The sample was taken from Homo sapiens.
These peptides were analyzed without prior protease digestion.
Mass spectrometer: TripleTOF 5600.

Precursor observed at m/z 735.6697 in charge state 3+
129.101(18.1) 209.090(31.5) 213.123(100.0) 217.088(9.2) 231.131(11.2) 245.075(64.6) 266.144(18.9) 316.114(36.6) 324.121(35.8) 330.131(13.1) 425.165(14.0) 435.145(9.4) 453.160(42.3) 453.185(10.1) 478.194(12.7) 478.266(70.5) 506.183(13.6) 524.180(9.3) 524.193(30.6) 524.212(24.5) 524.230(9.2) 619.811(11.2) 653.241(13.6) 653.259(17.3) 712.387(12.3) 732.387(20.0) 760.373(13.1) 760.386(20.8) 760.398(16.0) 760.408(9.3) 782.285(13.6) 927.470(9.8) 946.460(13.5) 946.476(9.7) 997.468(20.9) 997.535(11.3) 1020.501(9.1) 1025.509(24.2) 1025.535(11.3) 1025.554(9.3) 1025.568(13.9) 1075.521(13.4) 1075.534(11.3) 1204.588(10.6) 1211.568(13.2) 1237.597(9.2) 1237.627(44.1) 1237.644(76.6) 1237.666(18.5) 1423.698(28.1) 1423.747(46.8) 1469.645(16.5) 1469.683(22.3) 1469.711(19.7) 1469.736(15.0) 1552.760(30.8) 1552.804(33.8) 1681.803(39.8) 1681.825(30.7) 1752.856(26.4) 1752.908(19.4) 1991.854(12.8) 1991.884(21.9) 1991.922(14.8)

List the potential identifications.
(pyro)-QPDEAEEWPGRPQSHPPAPP - firm

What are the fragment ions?
213.123 -> y2; 1237.644 -> y12; 478.266 -> y5; 245.075 -> int DE; 1423.747 -> y13; 453.160 -> b4; 1681.803 -> y15; 316.114 -> int DEA; 324.121 -> b3; 209.090 -> b2; 1552.760 -> y14; 524.193 -> b5; 1752.856 -> y16; 425.165 -> a4; 506.183 -> b5-18; 653.241 -> b6; 782.285 -> b7; 330.131 -> int EAE; 927.470 -> y9; 435.145 -> b4-18

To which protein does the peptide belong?
Proline-rich transmembrane protein 3 (PRRT3, Q5FWE3), residues 389 to 408.

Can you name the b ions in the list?
b2, b3, b4, b5, b6 and b7.

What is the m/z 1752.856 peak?
That's y16 at m/z 1752.856, in other words the last 16 residues (AEEWPGRPQSHPPAPP), charge 1+.